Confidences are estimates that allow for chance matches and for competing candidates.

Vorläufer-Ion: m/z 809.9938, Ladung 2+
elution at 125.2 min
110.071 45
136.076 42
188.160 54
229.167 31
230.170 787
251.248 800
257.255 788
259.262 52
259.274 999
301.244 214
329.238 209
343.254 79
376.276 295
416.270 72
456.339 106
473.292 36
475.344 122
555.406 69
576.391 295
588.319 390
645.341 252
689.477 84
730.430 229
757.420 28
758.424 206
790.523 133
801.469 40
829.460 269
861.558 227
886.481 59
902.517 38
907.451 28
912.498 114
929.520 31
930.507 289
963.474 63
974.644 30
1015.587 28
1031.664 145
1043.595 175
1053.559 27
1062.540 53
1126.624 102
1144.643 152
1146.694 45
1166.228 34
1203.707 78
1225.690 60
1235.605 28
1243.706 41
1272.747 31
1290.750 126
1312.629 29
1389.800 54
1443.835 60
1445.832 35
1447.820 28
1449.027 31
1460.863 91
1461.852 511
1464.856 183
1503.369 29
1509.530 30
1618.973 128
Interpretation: (+229.16)-VSGDGIATITVK(+229.16) 0.99
Elemental formula: C66[13C]8H129N15[15N]2O22
Error: +1.4 ppm
Protein match: SCO-spondin (MGAL_10B040589, A0A8B6DPQ0)
Residues: 2171-2182
Taxon: Mytilus galloprovincialis
Order not shown by the fragments: none
Ion assignments: intact tag 230.170, b_4+ 588.319, y_1+ 376.276, y_3+ 576.391, b_8+ 930.507, b_7+ 829.460, b_5+ 645.341, a_6+ 730.430, y_6+ 861.558, a_1+ 301.244, b_1+ 329.238, b_6+ 758.424, b_9+ 1043.595, b_10+ 1144.643, y_8+ 1031.664, y_5+ 790.523, prec+ 1618.973, y_11+ 1290.750, y_2+ 475.344, b_8-H2O+ 912.498, b_10-H2O+ 1126.624, y_4+ 689.477, y_10+ 1203.707, b_2+ 416.270, b_11-H2O+ 1225.690, y_9+ 1146.694, b_11+ 1243.706, a_7+ 801.469, a_8+ 902.517, b_3+ 473.292, y_11-H2O+ 1272.747, y_7+ 974.644

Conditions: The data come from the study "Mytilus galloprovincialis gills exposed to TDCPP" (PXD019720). Species: Mytilus galloprovincialis. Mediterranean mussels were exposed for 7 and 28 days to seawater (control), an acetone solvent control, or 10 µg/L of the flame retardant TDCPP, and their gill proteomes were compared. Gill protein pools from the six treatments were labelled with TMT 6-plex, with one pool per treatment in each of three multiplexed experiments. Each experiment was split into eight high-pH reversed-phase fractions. Conditions of this sample: run type: fraction series; material: gills; mixed conditions: control, solvent control (acetone) and TDCPP 10 µg/L at 7 and 28 days; extract: high pH reversed-phase peptide fraction; fraction: fraction 6. The digestion used trypsin. For these measurements the instrument was LTQ Orbitrap Elite.